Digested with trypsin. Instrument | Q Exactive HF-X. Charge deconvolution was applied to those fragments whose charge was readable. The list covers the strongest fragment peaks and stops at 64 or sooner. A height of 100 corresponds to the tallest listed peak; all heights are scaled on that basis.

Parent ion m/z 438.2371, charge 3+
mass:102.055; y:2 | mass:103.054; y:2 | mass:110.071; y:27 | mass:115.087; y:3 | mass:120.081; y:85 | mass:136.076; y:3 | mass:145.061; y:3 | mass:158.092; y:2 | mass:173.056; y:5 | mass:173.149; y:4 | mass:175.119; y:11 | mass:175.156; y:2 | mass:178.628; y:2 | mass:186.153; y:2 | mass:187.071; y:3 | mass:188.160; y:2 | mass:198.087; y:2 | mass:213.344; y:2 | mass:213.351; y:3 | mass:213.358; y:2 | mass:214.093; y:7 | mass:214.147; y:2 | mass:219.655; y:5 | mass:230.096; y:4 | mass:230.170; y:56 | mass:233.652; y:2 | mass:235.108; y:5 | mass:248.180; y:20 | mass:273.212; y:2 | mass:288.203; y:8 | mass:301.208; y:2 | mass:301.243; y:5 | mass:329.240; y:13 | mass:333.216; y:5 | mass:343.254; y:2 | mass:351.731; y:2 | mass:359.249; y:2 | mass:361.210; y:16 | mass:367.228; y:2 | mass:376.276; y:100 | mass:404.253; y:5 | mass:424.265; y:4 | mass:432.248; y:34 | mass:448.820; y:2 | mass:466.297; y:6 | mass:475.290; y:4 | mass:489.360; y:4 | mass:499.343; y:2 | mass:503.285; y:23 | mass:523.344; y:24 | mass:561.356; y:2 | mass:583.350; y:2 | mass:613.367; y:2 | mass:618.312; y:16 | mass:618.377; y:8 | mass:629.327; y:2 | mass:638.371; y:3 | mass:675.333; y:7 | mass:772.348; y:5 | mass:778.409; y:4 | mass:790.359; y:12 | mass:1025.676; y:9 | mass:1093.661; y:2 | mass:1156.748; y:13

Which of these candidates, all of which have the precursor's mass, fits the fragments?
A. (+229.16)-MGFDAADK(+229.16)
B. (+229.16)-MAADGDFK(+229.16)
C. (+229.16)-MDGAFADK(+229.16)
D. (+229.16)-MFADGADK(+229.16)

Pick B, (+229.16)-MAADGDFK(+229.16).

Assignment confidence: firm, 99%
Fragment assignments:
120.081	Imm-F
145.061	int. DG-CO
173.056	int. DG
187.071	int. AD
230.170	tag ion
333.216	a1
359.249	y1-NH3
361.210	b1
376.276	y1
404.253	a2
432.248	b2
475.290	a3
503.285	b3
523.344	y2
618.312	b4
638.371	y3
675.333	b5
772.348	b6-H2O
790.359	b6